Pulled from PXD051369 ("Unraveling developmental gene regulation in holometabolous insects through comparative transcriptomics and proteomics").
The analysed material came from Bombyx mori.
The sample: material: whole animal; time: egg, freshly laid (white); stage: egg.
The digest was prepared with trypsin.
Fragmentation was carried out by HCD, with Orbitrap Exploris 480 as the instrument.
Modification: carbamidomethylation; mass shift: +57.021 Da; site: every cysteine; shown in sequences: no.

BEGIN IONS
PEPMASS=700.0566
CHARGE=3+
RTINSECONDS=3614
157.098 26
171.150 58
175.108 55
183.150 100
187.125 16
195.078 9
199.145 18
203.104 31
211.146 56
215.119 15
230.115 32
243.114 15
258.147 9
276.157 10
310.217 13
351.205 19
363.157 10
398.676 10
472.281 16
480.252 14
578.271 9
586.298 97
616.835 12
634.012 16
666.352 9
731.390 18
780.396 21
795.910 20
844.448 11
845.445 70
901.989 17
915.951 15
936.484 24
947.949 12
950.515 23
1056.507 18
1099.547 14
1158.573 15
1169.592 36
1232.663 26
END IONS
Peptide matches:
* VVPIVETGAPYKKDEPVEK - 99%
Modified residues: none
Theoretical neutral mass: 2097.1358 Da
Bonds covered: 9 of 18
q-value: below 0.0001
Source protein: SHSP domain-containing protein (A0A8R2LV58)
Protein positions: 165-183
Precursor neutral mass: 2097.148 Da
Fragment matches:
| m/z | ion |
|---|---|
| 171.150 | a2 |
| 199.145 | b2 |
| 230.115 | int(TGA) |
| 258.147 | y2-H2O |
| 276.157 | y2 |
| 310.217 | int(VPI) |
| 472.281 | y4 |
| 616.835 | y10^2+ |
| 634.012 | y17^3+ |
| 731.390 | y13^2+ |
| 795.910 | y14^2+ |
| 844.448 | y7 |
| 845.445 | y15^2+ |
| 901.989 | y16^2+ |
| 950.515 | y17^2+ |
| 1232.663 | y10 |
Likely co-fragmented peptide: TTPTQNHM(ox)AYGVNSVEGFK (3+), giving b2 203.104, y3 351.205, y4 480.252, y6 666.352, y7 780.396, y9 936.484, y10 1099.547